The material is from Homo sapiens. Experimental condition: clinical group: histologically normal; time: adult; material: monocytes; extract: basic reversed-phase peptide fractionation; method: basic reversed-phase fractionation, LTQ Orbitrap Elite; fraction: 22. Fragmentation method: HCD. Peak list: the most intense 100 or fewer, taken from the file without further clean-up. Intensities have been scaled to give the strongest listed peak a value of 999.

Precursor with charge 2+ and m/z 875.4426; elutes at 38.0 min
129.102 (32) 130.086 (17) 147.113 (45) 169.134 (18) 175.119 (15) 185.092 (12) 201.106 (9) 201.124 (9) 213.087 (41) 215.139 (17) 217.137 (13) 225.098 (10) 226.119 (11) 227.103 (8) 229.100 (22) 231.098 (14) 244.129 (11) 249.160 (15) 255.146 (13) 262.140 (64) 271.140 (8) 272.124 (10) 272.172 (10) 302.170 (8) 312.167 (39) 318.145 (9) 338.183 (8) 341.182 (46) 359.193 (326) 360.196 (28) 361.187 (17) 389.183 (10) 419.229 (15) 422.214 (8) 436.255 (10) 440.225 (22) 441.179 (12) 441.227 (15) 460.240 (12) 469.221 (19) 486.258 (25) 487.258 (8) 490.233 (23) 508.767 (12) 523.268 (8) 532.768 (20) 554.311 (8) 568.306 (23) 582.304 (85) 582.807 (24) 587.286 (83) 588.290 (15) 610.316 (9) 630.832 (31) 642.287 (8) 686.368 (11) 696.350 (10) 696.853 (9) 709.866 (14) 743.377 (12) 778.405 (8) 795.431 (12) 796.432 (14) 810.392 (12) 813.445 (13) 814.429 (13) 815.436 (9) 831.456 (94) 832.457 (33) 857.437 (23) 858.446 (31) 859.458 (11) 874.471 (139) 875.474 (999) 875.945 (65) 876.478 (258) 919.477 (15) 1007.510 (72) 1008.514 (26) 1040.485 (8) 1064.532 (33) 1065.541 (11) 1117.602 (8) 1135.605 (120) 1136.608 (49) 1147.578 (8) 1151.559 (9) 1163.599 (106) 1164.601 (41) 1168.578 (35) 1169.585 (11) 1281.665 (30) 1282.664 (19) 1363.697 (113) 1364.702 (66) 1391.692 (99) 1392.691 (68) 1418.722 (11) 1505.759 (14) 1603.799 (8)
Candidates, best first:
1. LMSHLGRPDGVPMPDK, probability 0.99
Modified residues: none; Molecular formula: C75H124N22O22S2; Precursor mass error: +0.3 ppm; Backbone bonds with an ion: 12 of 15
What each peak is: {"129.102": "y(1)-H2O", "130.086": "y(1)-NH3", "147.113": "y(1)", "185.092": "internal-PD-CO", "201.106": "internal-PM-CO", "213.087": "internal-PD", "217.137": "a(2)", "225.098": "internal-SH", "229.100": "internal-PM", "244.129": "y(2)-H2O", "262.140": "y(2)", "272.124": "internal-DGV", "338.183": "internal-SHL", "341.182": "y(3)-H2O", "359.193": "y(3)", "360.196": "y(3) 13C", "441.179": "internal-PMPD", "441.227": "a(4)", "469.221": "b(4)", "490.233": "y(4)", "532.768": "b(10)^2+", "554.311": "a(5)", "582.304": "b(5)", "587.286": "y(5)", "588.290": "y(5) 13C", "630.832": "b(12)^2+", "696.350": "b(13)^2+", "696.853": "b(13)^2+ 13C", "709.866": "y(13)^2+", "743.377": "y(7)", "778.405": "b(7)-NH3", "795.431": "b(7)", "810.392": "y(15)-NH3^2+", "1007.510": "b(9)", "1008.514": "b(9) 13C", "1064.532": "b(10)", "1065.541": "b(10) 13C", "1135.605": "a(11)", "1136.608": "a(11) 13C", "1151.559": "y(11)-NH3", "1163.599": "b(11)", "1164.601": "b(11) 13C", "1168.578": "y(11)", "1169.585": "y(11) 13C", "1281.665": "y(12)", "1282.664": "y(12) 13C", "1363.697": "a(13)", "1364.702": "a(13) 13C", "1391.692": "b(13)", "1392.691": "b(13) 13C", "1418.722": "y(13)", "1505.759": "y(14)"}